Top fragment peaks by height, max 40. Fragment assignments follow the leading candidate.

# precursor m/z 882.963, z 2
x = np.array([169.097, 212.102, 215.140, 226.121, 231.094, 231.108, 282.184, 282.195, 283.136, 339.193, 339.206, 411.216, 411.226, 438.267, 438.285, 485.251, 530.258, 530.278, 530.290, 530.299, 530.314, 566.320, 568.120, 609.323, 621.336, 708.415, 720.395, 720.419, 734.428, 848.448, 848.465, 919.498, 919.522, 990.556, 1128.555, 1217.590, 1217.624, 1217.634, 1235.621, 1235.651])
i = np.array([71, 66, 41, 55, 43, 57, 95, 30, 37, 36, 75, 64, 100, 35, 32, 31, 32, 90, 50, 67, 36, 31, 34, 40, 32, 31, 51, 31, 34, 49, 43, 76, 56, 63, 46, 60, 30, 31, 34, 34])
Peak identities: 530.278 is y5+, 212.102 is b2+, 283.136 is b3+, 621.336 is b6+, 720.395 is b7+, 848.465 is b8+, 919.498 is b9+, 990.556 is b10+, 1235.651 is b13+, 231.094 is y2-H2O+, 1217.624 is b13-H2O+, 411.226 is internal PALE, 438.267 is internal PQIV
First choice: NPAPQIVQAASSAPALET (90%)
PTMs: none; Calculated mass: 1763.9054 Da; Matched intensity: 36%; Cleavages seen: 8 of 17; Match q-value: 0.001; From protein: NEDD4 family-interacting protein 2 (NDFIP2, Q9NV92); Taxon: Homo sapiens; Precursor neutral mass: 1763.911 Da; Order taken from the database: N1-P2, P4-I6, S11-A13, P14-T18

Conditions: Species: Homo sapiens. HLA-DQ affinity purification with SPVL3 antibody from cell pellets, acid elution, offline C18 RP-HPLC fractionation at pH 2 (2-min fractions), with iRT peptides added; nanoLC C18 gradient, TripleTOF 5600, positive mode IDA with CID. Conditions of this sample: run type: fraction series; strain: IHW09090; material: HLA-homozygous B lymphoblastoid cells; medium: RPMI with 15% fetal bovine serum and sodium pyruvate; extract: HLA-DQ-bound peptides (SPVL3 antibody affinity eluate); fraction: RP-HPLC fraction 21. Sample preparation did not include digestion with a protease. Instrument of acquisition: TripleTOF 5600.